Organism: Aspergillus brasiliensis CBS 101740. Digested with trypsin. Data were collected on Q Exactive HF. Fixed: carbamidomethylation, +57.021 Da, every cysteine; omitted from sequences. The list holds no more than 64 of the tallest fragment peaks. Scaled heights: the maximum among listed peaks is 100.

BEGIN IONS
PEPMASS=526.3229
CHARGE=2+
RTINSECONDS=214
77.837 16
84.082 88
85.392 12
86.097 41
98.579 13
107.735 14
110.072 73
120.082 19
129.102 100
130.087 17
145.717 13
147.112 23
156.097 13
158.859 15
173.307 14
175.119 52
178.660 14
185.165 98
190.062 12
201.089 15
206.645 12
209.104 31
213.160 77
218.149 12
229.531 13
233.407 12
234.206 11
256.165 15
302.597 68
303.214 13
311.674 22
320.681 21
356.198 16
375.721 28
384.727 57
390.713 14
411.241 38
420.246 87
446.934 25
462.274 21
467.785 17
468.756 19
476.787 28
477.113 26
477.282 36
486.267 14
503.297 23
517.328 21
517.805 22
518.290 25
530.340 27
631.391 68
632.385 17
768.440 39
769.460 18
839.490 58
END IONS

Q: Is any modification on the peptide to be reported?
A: The answer is no.

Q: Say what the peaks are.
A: imm. K-NH3 (84.082), imm. L/I (86.097), imm. H (110.072), y(1)-H2O (129.102), y(1)-NH3 (130.087), y(1) (147.112), a(2) (185.165), internal-AH (209.104), b(2) (213.160), y(2) (303.214), y(6)-H2O++ (375.721), y(6)++ (384.727), y(7)-H2O++ (411.241), y(7)++ (420.246), y(8)-H2O++ (467.785), y(8)++ (476.787), precursor-NH3++ (517.805), y(4) (530.340), y(5) (631.391), y(6) (768.440), y(7) (839.490)

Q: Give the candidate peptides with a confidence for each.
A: {"VLAHTQVRK": "99%"}